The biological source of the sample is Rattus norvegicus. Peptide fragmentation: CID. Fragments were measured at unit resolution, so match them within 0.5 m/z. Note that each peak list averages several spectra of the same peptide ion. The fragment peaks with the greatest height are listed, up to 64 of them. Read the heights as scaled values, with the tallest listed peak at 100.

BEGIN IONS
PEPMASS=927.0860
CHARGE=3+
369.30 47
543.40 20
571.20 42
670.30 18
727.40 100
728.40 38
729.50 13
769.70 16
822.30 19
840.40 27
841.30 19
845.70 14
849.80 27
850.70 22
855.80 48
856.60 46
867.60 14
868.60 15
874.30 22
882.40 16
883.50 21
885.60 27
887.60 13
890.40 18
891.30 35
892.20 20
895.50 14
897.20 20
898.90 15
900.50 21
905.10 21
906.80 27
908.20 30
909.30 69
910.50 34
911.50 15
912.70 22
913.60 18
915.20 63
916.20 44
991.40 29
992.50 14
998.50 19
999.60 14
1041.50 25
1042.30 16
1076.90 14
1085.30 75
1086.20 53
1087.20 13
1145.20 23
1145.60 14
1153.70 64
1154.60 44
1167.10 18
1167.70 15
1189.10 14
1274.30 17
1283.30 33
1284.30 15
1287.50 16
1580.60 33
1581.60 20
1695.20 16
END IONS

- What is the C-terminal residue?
  Arginine, R.

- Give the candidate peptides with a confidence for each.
  TITSAHSTSTGTSMESDSASLGVSDHGR
Est. probability: 0.99

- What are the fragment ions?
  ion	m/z
y3	369.30
y5	571.20
y6	670.30
y7	727.40
y8	840.40
y10	998.50
y11^2	543.40
y13	1287.50
y17^2	868.60
y18^2	897.20
y20^2	991.40
y21^2	1041.50
y23^2	1153.70
y24^2	1189.10
y26^2	1283.30
y26^3	855.80
b12	1145.60
b18^2	891.30
b18-H2O^2	882.40
y8-H2O or y25^3	822.30
y11 or y22^2	1085.30
y7+i	728.40
y10+i	999.60

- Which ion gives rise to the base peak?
  m/z 727.40, ion y7, the last 7 residues (GVSDHGR), charge 1+.

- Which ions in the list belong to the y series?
  y3, y5, y6, y7, y8, y10, y11, y13, y17, y18, y20, y21, y23, y24 and y26.